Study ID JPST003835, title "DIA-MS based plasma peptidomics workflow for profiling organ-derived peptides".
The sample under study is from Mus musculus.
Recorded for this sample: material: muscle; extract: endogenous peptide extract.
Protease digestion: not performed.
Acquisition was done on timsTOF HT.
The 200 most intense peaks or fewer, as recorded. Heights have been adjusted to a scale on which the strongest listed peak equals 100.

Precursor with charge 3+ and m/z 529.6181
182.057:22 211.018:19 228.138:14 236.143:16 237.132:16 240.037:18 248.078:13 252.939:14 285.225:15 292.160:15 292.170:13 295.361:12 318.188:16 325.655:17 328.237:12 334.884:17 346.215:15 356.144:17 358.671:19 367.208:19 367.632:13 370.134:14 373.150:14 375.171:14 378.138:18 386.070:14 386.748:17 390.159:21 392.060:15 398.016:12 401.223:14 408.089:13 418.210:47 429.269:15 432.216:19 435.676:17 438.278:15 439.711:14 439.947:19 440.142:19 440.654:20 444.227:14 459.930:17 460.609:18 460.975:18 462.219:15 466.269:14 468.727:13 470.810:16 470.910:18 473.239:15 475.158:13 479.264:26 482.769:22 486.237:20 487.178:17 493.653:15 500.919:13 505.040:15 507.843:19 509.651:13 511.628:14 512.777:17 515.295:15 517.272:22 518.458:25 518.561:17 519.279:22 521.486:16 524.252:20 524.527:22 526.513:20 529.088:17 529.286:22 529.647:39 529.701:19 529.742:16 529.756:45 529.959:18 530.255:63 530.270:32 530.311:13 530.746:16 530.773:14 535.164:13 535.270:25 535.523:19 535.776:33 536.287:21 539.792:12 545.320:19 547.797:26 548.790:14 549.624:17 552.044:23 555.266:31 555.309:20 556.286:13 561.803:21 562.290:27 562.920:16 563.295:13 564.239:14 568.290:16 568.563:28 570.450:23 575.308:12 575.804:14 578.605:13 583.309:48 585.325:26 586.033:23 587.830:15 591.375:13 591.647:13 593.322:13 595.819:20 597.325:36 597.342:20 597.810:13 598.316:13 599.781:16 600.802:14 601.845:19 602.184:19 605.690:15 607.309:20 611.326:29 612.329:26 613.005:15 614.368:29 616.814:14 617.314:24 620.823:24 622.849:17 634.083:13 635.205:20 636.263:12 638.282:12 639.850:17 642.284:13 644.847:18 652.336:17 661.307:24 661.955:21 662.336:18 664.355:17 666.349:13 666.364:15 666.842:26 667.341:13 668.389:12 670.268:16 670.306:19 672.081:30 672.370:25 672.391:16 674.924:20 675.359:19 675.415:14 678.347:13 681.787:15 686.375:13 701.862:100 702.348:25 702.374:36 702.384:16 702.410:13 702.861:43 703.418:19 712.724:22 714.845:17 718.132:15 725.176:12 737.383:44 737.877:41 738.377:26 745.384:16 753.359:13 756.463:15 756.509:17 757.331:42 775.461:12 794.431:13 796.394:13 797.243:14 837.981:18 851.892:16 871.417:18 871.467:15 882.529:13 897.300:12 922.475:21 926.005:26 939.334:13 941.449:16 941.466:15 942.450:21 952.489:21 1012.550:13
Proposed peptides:
1) LAAVYKALSDHHVY, very high
Modified residues: none | Formula: C74H111N19O20 | Mass error: +4.5 ppm | Backbone bonds with an ion: 10 of 13 | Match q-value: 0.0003 | Precursor neutral mass: 1585.832 Da
What each peak is: 418.210 y3; 555.266 y4; 670.306 y5; 757.331 y6; 941.449 y8; 535.270 y9++; 616.814 y10++; 666.349 y11++; 701.862 y12++; 737.383 y13++; 585.325 b11++; 462.219 y8-H2O++; 644.847 b12-H2O++; 535.776 y9++ 13C